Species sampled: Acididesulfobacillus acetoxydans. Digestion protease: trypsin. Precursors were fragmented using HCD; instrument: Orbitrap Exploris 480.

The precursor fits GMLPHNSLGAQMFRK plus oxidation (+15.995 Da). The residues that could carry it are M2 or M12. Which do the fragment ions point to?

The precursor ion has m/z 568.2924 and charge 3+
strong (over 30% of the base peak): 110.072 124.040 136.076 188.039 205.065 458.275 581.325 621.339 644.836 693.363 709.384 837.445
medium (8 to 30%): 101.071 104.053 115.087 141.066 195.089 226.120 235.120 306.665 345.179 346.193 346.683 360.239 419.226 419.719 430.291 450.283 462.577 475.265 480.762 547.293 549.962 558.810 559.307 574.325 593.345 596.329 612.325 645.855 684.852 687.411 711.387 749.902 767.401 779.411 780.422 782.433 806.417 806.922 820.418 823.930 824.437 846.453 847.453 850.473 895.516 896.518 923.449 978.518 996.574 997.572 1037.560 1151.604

Site: M2. Peptide: GM(+15.99)LPHNSLGAQMFRK. M2 accounts for b(2) at 205.065, y(12)^2+ at 693.363 and y(7) at 837.445, which M12 cannot do.

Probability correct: 99%
Peak labels: 101.071 imm Q, 104.053 imm M, 110.072 imm H, 141.066 b(2)-64, 205.065 b(2), 346.683 y(5)-17^2+, 419.226 y(7)^2+, 450.283 y(3), 462.577 y(12)^3+, 581.325 y(4), 644.836 y(11)^2+, 684.852 y(12)-17^2+, 693.363 y(12)^2+, 709.384 y(5), 749.902 y(13)^2+, 780.422 y(6), 820.418 y(7)-17, 837.445 y(7), 923.449 b(9), 1037.560 y(9), 1151.604 y(10)
Likely interfering peptide: RSTIYPQMVGHTIAVHDGRK (4+, m/z 567.31): 360.239 y(3), 458.275 b(4), 475.265 y(4), 612.325 y(5), 621.339 b(5), 782.433 y(7), 846.453 b(7), 895.516 y(8)